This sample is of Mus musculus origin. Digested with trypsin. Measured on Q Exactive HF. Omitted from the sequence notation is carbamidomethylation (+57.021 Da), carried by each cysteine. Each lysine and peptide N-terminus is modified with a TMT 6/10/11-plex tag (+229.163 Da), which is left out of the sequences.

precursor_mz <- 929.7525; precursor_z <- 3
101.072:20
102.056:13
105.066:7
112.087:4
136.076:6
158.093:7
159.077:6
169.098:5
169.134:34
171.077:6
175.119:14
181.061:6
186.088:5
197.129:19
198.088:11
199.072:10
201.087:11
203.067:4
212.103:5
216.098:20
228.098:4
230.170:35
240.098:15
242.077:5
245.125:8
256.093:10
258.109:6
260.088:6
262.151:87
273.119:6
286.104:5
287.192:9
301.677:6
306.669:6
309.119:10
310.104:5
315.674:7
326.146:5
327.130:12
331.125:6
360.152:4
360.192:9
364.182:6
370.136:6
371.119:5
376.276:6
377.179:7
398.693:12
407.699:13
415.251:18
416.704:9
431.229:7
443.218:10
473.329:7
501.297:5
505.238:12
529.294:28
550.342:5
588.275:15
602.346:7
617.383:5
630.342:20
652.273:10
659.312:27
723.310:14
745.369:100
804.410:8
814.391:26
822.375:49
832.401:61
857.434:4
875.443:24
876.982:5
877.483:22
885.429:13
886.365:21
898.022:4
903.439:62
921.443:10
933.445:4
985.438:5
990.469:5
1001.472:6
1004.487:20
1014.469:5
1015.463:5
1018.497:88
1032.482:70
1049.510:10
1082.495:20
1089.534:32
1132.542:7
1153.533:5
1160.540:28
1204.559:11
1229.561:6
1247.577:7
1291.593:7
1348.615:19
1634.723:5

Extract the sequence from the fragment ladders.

Precursor m/z 929.7525, charge 3+, neutral mass 2786.236 Da.

y series, read from the C-terminus, beginning at water plus a proton (19.018):
y1 175.119: +156.101 = R
y2 262.151: +87.032 = S
y3 377.179: +115.028 = D
y4 505.238: +128.059 = Q
y5 652.273: +147.035 = M(+15.99)
y6 723.310: +71.037 = A
y7 886.365: +163.055 = Y
y8 985.438: +99.073 = V
y9 1082.495: +97.057 = P
y10 1153.533: +71.038 = A
Beyond the last y ion, up to the whole peptide (MH+): 1633.71 = a gap, left open

Series: b; read from: N-terminus; start: a proton (1.007):
b1 287.192: +286.185 = G with the terminal +229.16
b2 415.251: +128.059 = Q
b3 529.294: +114.043 = N
b4 630.342: +101.048 = T
b5 745.369: +115.027 = D
b6 832.401: +87.032 = S
b7 903.439: +71.038 = A
b8 1032.482: +129.043 = E
b9 1160.540: +128.058 = Q
b10 1247.577: +87.037 = S
b 1634.723: +387.146 = a gap, left open

Sequence with mass gaps: GQNTDSAEQS[387.146]APVYAM[+15.9949]QDSR.

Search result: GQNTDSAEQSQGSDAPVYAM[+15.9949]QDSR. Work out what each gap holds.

- QGSD: calculated 387.139, observed 387.146
The peptide's calculated mass is 2786.225 Da.

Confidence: 99%
Annotated peaks:
* 101.072 = immonium Q
* 102.056 = immonium E
* 112.087 = immonium R-17
* 136.076 = immonium Y
* 158.093 = y1-17
* 159.077 = SA internal
* 169.098 = AP internal
* 169.134 = PV-28 internal
* 175.119 = y1
* 186.088 = QG internal
* 197.129 = PV internal
* 198.088 = NT-18 internal
* 201.087 = AE internal
* 203.067 = DS internal
* 216.098 = NT internal
* 230.170 = cleaved tag
* 240.098 = EQ-18 internal
* 242.077 = GSD-18 internal
* 245.125 = y2-17
* 258.109 = EQ internal
* 260.088 = GSD internal
* 262.151 = y2
* 273.119 = SQG internal
* 287.192 = b1
* 331.125 = NTD internal
* 360.152 = y3-17
* 360.192 = PVY internal
* 377.179 = y3
* 415.251 = b2
* 431.229 = APVY internal
* 501.297 = a3
* 505.238 = y4
* 529.294 = b3
* 588.275 = y5-64
* 602.346 = a4
* 630.342 = b4
* 652.273 = y5
* 659.312 = y6-64
* 723.310 = y6
* 745.369 = b5
* 804.410 = a6
* 814.391 = b6-18
* 822.375 = y7-64
* 832.401 = b6
* 875.443 = a7
* 885.429 = b7-18
* 886.365 = y7
* 903.439 = b7
* 921.443 = y8-64
* 985.438 = y8
* 1004.487 = a8
* 1014.469 = b8-18
* 1015.463 = b8-17
* 1018.497 = y9-64
* 1032.482 = b8
* 1082.495 = y9
* 1089.534 = y10-64
* 1132.542 = a9
* 1153.533 = y10
* 1160.540 = b9
* 1204.559 = y11-64
* 1229.561 = b10-18
* 1247.577 = b10
* 1291.593 = y12-64
* 1348.615 = y13-64
* 1634.723 = b14